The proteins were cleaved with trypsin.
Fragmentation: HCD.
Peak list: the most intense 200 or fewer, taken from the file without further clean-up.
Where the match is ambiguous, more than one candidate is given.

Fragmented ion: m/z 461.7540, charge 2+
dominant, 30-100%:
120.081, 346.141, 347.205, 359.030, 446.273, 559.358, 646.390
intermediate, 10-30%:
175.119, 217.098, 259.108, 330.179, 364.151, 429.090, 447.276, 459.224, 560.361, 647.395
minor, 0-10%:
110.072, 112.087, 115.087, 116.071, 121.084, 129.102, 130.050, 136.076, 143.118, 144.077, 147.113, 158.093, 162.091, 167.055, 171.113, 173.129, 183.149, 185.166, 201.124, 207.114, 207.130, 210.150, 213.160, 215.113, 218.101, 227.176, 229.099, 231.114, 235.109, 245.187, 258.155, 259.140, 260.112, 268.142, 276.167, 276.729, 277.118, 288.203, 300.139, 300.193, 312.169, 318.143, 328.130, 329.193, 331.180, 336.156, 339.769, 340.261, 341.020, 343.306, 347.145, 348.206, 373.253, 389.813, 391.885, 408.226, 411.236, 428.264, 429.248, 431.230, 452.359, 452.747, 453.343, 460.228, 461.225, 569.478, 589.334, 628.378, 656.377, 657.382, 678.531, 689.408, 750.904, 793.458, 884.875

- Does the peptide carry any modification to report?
  Yes, specifically acetylation on the N-terminus.

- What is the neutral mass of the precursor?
  Take the m/z, subtract 1.00728, multiply what remains by 2, and you get 921.493 Da.

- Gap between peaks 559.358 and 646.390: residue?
  A residue mass of 87.032, that of serine (S), matches the observed gap of 87.032.

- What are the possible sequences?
  1) [Acetyl]-SFSLVATR, high

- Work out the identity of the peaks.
  175.12,y1
276.17,y2
347.21,y3
446.27,y4
559.36,y5
646.39,y6
793.46,y7
130.05,b1
277.12,b2
364.15,b3
158.09,y1-NH3
258.16,y2-H2O
259.14,y2-NH3
329.19,y3-H2O
330.18,y3-NH3
428.26,y4-H2O
429.25,y4-NH3
628.38,y6-H2O
259.11,b2-H2O
346.14,b3-H2O
459.22,b4-H2O
336.16,a3
452.75,precursor-H2O(2+)
143.12,int. VA-CO
171.11,int. VA
173.13,int. SL-CO
185.17,int. LV-CO
201.12,int. SL
207.11,int. FS-CO
213.16,int. LV
217.10,int. FS-H2O
235.11,int. FS
300.19,int. SLV
112.09,imm(R-NH3)
120.08,imm(F)
121.08,imm(F) iso1
218.10,int. FS-H2O iso1
260.11,b2-H2O iso1
331.18,y3-NH3 iso1
347.15,b3-H2O iso1
348.21,y3 iso1
447.28,y4 iso1
460.23,b4-H2O iso1
560.36,y5 iso1
647.40,y6 iso1

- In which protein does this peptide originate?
  Tropomodulin-4 (TMOD4, Q9NZQ9), residues 228 to 235.

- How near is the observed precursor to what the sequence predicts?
  The deviation from the calculated m/z of 461.7533 is +1.6 ppm.